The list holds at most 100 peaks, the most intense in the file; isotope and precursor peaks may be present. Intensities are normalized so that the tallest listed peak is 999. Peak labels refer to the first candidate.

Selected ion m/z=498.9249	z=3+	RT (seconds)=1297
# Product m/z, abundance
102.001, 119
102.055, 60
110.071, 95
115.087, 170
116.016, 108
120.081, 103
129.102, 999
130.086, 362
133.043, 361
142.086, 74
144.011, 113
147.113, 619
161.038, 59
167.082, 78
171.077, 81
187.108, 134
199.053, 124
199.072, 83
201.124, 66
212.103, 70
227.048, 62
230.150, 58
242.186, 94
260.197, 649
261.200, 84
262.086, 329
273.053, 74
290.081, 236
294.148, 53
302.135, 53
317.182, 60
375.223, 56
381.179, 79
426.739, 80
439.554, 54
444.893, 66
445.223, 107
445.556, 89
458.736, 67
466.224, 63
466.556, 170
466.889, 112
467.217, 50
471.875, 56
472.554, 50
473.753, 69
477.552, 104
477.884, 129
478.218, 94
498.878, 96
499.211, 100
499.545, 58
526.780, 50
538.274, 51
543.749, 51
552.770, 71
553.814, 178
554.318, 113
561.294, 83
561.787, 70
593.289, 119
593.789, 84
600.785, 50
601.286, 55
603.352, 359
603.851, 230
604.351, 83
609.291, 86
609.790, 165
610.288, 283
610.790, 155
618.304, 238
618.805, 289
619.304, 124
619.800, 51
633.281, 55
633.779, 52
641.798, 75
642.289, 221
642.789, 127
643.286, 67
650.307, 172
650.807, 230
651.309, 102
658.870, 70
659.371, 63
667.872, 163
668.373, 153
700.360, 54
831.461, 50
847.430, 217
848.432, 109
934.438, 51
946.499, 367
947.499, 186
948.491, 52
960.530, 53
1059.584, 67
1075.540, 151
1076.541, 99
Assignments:
- 147.11: y1 +K
- 260.20: y2 +L
- 375.22: y3 +D
- 553.81: y8^2
- 603.35: y9^2 +V
- 667.87: y10^2 +E
- 290.08: b2 +C(cam)E
- 934.44: b7
- 129.10: y1-H2O
- 130.09: y1-NH3
- 242.19: y2-H2O
- 658.87: y10-H2O^2
- 133.04: a1
- 262.09: a2
- 102.06: Imm-E
- 120.08: Imm-F
- 261.20: y2+i
- 554.32: y8^2+i
- 603.85: y9^2+i
- 604.35: y9^2+2i
- 659.37: y10-H2O^2+i
- 668.37: y10^2+i
Likeliest peptide: C(cam)EVFRELK(cm)DLK [likely]
Observed mass: 1493.753 Da

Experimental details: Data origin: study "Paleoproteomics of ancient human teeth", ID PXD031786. The sample originates from Homo sapiens. Proteolysis was carried out with trypsin. Instrument used: Orbitrap Exploris 480.